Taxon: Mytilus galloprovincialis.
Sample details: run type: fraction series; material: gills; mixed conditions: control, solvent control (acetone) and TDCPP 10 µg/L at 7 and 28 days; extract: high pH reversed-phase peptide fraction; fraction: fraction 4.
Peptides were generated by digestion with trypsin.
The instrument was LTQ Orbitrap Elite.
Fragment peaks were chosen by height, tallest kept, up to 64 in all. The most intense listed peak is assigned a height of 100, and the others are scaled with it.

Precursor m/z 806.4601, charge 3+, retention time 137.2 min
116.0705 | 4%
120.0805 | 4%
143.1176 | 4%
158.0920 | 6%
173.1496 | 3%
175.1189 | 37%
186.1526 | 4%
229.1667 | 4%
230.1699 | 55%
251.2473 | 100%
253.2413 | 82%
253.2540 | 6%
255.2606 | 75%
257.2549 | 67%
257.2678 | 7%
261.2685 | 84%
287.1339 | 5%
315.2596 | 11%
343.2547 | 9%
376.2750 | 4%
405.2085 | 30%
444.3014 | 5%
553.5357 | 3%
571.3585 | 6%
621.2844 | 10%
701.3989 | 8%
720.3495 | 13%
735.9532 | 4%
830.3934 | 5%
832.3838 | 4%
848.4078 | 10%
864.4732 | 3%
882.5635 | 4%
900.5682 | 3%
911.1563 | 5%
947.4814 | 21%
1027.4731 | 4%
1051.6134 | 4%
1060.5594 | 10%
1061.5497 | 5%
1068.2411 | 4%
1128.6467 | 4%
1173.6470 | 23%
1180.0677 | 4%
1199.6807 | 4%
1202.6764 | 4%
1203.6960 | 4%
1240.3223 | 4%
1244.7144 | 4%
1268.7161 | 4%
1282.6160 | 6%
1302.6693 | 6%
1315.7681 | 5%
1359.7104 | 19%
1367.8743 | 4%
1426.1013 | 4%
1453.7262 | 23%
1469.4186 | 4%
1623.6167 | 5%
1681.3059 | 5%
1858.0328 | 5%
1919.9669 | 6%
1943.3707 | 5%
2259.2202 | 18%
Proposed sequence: [TMT6plex]-LTQEK[TMT6plex]GELIVQVTDTER 0.99
Modifications: a TMT 6/10/11-plex tag on the N-terminus and a TMT 6/10/11-plex tag on K5
Formula: C99[13C]8H183N25[15N]2O35
Calculated monoisotopic mass: 2416.3579 Da
Matched intensity: 32%
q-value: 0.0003
From protein: Rootletin (MGAL_10B030738, A0A8B6DTX0)
Measured neutral mass: 2416.358 Da
Residues the ladder does not order: Q3-E4, T13-D14, T15-E16
What each peak is:
y1-NH3+ 158.0920
y1+ 175.1189
whole tag 230.1699
y2-NH3+ 287.1339
a1+ 315.2596
b1+ 343.2547
y3+ 405.2085
b2+ 444.3014
y5+ 621.2844
b4+ 701.3989
y6+ 720.3495
b9++ 735.9532
y7-H2O+ 830.3934
y7+ 848.4078
y8+ 947.4814
y9+ 1060.5594
y10+ 1173.6470
b7+ 1244.7144
y11+ 1302.6693
y12+ 1359.7104